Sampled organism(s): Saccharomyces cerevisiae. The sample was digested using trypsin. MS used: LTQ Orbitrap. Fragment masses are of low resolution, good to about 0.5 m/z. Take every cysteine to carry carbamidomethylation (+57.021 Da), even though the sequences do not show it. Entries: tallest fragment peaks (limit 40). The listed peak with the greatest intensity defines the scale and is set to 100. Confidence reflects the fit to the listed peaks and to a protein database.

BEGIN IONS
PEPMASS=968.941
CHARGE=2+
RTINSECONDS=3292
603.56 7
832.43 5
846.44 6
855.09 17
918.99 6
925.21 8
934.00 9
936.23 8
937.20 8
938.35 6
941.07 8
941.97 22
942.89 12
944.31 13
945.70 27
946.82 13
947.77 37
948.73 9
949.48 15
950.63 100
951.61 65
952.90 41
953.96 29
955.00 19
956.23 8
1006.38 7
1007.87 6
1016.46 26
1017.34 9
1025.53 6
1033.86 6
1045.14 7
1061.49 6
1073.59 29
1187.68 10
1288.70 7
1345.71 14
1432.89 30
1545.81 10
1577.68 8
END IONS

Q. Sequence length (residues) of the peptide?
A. Number of residues: 19.

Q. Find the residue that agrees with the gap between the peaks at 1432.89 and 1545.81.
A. The spacing comes out at 112.92. That corresponds to leucine or isoleucine (L/I), residue mass 113.08.

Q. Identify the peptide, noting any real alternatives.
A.
1) NNYLSGTNGPSSAAQDQGR (almost certain, 99%)

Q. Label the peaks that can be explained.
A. {"603.56": "y5", "832.43": "y8", "1016.46": "y10", "1073.59": "y11", "1187.68": "y12", "1288.70": "y13", "1345.71": "y14", "1432.89": "y15", "1545.81": "y16", "855.09": "y17²⁺", "1577.68": "b16", "846.44": "b8-H2O", "1017.34": "y10 iso1"}

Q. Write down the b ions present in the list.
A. b16.

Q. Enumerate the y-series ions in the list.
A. y5, y8, y10, y11, y12, y13, y14, y15, y16 and y17.

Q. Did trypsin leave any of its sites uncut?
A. Zero.